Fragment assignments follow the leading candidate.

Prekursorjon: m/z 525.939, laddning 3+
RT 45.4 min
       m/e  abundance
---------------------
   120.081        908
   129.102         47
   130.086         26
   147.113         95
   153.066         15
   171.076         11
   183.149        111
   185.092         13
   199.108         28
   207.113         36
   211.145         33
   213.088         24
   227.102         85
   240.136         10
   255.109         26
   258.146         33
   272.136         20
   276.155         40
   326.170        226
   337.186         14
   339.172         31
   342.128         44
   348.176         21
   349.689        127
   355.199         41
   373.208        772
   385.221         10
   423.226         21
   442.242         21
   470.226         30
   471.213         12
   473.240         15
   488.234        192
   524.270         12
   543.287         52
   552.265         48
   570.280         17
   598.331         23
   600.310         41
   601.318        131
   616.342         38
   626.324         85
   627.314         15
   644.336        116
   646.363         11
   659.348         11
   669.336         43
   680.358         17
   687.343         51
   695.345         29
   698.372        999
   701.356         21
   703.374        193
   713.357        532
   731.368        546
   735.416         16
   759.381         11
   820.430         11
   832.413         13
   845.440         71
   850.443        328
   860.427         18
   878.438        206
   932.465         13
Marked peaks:
120.081: immonium F
129.102: y1-H2O
130.086: y1-NH3
147.113: y1
183.149: internal-PI-CO
185.092: internal-DP-CO
199.108: internal-PE-CO
211.145: internal-PI
213.088: internal-DP
227.102: internal-PE
255.109: b2-NH3
258.146: y2-H2O
272.136: b2
276.155: y2
326.170: internal-PID
342.128: internal-DPE
349.689: y6++
355.199: y3-H2O
373.208: y3
385.221: b3
423.226: y7++
442.242: b4
470.226: y4-H2O
473.240: internal-FPID
488.234: y4
543.287: b5
552.265: internal-PIDPE
601.318: y5
616.342: a6
626.324: b6-H2O
627.314: b6-NH3
644.336: b6
680.358: y6-H2O
698.372: y6
703.374: a7
713.357: b7-H2O
731.368: b7
845.440: y7
850.443: a8
860.427: b8-H2O
878.438: b8
932.465: y8
Interpretation: DRIGTTSFPIDPEK, 0.99
Modified residues: none
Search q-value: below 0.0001
Organism: Sordaria macrospora
Order not shown by the fragments: D1-R2

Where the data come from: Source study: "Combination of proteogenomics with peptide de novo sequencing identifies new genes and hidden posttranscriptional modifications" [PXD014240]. Sample from Sordaria macrospora. Sample details: strain: R19027 (wild type); genotype: wild type; genome: PRJNA391581; material: mycelium; time: 7 days; medium: BMM liquid medium; method: trypsin digestion, pH 8. Proteolysis: trypsin.